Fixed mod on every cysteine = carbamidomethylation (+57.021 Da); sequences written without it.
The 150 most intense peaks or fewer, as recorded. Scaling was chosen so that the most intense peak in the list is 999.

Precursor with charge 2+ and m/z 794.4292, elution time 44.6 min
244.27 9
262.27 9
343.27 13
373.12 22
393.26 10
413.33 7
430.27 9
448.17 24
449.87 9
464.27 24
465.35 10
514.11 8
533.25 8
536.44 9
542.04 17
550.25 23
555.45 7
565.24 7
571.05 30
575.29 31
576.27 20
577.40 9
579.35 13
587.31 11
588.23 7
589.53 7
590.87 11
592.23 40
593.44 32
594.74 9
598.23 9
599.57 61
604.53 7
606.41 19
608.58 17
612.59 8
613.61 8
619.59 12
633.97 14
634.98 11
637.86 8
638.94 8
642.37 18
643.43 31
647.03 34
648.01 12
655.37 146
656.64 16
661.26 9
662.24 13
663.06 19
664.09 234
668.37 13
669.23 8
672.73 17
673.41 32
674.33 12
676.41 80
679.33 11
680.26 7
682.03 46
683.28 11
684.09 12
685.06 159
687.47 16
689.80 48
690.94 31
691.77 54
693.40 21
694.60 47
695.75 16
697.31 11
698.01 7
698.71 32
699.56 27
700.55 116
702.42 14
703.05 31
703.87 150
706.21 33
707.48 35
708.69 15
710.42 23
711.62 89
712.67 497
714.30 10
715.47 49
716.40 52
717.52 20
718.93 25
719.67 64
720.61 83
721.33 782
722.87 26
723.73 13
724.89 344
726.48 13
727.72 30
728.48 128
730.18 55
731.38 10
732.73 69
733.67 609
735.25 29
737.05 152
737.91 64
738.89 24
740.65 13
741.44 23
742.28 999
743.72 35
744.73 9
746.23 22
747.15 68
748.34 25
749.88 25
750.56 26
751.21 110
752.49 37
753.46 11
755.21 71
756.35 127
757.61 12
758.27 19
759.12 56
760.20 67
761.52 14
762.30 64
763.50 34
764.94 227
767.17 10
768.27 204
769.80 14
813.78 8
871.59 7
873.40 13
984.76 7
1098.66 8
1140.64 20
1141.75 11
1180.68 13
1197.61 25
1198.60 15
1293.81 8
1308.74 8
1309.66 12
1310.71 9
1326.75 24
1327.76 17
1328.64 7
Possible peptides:
  DMQLARRLRGERS - almost certain
Chemical formula: C63H114N26O20S
Theoretical neutral mass: 1586.8423 Da
Matched intensity: 19%
Bond coverage: 6 of 12
Measured neutral mass: 1586.844 Da
Ions assigned: y3-H2O = 373.12, y4 = 448.17, b11++ = 664.09, b6 = 715.47, y12++ = 737.05, b12++ = 742.28, b10 = 1197.61, b10 isotope = 1198.60, b11 = 1326.75, b11 isotope = 1327.76

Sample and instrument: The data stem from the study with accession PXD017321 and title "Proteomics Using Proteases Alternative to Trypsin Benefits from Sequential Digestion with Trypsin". The sample analysed here came from Schizosaccharomyces pombe OY26. Conditions of this sample: strain: oy26; material: whole cell lysate; extract: in-gel digest with AspN. Enzyme used for proteolysis: Asp-N. Acquisition details: instrument LTQ Orbitrap Elite, fragmentation CID. Low-resolution MS/MS; allow 0.5 m/z on fragment masses.